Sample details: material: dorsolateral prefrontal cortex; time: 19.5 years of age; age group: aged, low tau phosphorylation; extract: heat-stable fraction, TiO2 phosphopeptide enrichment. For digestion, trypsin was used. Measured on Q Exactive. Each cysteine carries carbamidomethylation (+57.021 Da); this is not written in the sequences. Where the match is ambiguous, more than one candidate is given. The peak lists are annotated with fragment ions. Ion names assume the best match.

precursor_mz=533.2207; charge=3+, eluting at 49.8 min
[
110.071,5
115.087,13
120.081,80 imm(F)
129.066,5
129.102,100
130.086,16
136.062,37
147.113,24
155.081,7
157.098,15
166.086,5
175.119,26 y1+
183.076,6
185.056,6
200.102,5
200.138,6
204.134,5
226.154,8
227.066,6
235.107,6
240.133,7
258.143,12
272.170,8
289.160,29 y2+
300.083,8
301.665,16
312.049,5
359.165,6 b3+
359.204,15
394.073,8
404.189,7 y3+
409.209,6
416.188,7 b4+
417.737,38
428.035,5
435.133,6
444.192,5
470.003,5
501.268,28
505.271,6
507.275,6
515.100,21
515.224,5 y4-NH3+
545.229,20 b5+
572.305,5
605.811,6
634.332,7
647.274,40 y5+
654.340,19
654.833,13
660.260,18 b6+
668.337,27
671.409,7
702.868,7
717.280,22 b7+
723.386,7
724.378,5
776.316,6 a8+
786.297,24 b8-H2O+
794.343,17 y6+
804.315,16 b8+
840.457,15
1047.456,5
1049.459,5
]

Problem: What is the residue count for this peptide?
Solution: 14 residues in total.

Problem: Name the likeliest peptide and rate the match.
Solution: RSDGEDGSFDQDNR (secure, 99%)

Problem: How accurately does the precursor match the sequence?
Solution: The expected m/z is 533.2206, making the error +0.1 ppm.

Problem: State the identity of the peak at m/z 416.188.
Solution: The signal at m/z 416.188 is annotated b4+: the first 4 residues (RSDG), charge 1+.

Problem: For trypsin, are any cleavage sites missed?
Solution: Missed after R1; count 1.

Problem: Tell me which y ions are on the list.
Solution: y1, y2, y3, y5 and y6.